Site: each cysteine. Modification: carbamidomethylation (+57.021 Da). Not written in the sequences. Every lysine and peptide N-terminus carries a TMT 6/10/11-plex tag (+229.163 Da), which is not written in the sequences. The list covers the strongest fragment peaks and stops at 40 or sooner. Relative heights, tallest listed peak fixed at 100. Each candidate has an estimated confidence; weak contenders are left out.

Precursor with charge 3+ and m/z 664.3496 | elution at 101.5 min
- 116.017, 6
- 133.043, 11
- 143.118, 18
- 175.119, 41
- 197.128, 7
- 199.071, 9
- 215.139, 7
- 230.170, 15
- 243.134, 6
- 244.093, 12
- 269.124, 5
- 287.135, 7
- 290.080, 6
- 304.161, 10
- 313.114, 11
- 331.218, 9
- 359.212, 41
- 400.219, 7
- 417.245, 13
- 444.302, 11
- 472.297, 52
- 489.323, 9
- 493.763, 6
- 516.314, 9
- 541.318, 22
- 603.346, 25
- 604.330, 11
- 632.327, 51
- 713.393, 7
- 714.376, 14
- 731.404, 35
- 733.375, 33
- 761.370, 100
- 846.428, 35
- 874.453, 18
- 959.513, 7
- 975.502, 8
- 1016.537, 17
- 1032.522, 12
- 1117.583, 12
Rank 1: EICELTGIDQSVLER, 0.99
Elemental formula: C81[13C]4H144N21[15N]O30S
Precursor error: +1.3 ppm
Backbone bonds with an ion: 14 of 14
Protein's organism: Homo sapiens
Residues the ladder does not order: none
Fragment annotation:
133.043	imm C(cam)
175.119	y1+
197.128	int LT-H2O
215.139	int LT
230.170	cleaved tag
243.134	int EL
244.093	int DQ
287.135	y2-NH3+
290.080	int CE
304.161	y2+
331.218	a1+
359.212	b1+
400.219	y3-NH3+
417.245	y3+
444.302	a2+
472.297	b2+
516.314	y4+
603.346	y5+
604.330	a3+
632.327	b3+
713.393	y6-H2O+
714.376	y6-NH3+
731.404	y6+
733.375	a4+
761.370	b4+
846.428	y7+
874.453	b5+
959.513	y8+
975.502	b6+
1016.537	y9+
1032.522	b7+
1117.583	y10+

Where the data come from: The biological material was derived from Homo sapiens. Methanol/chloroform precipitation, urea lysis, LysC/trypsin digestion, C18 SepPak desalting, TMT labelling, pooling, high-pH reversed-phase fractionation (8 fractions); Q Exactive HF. Proteolysis: trypsin. Measured on Q Exactive HF (HCD).